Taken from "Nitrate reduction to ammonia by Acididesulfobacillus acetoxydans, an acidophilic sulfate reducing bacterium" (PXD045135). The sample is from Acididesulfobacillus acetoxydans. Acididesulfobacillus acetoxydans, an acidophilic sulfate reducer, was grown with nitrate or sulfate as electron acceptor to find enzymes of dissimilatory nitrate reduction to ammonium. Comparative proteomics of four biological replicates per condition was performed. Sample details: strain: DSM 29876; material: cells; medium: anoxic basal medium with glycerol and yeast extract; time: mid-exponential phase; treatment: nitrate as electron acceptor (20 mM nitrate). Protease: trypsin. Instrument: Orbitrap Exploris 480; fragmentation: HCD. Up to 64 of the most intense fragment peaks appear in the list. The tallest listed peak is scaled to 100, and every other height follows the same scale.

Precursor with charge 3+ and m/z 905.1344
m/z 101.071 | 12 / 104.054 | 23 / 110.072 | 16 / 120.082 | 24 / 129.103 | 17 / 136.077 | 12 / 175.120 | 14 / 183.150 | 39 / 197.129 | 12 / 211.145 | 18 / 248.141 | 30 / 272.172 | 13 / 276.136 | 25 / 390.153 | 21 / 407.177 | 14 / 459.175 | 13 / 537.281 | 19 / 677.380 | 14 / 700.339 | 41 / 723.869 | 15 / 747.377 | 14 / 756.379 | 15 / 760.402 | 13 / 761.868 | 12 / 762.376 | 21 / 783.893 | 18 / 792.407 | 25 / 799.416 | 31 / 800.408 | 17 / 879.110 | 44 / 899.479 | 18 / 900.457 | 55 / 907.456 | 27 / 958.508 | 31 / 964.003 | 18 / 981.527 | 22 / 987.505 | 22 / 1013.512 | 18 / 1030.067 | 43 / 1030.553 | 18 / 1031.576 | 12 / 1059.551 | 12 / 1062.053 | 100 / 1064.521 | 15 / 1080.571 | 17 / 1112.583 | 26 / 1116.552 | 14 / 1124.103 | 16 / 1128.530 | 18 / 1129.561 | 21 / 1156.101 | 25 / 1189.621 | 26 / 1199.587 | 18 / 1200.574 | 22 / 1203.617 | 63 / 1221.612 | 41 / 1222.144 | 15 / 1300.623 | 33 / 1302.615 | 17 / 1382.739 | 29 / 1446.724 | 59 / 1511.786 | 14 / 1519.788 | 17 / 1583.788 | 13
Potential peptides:
* LRQGITFTNGDPLTADDVVYTFNR (90%)
Chemical formula: C120H185N33O39
Calculated monoisotopic mass: 2712.3507 Da
Error: +11.3 ppm
Cleavages seen: 10 of 23
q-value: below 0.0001
Organism: Acididesulfobacillus acetoxydans
Precursor neutral mass: 2712.381 Da
Fragment assignments: 101.071 -> immonium Q | 120.082 -> immonium F | 136.077 -> immonium Y | 175.120 -> y1 | 537.281 -> y4 | 700.339 -> y5 | 747.377 -> y13-NH3++ | 799.416 -> y6 | 1013.512 -> y8 | 1031.576 -> b9 | 1064.521 -> y19-H2O++ | 1128.530 -> y9 | 1199.587 -> y10 | 1203.617 -> b11 | 1300.623 -> y11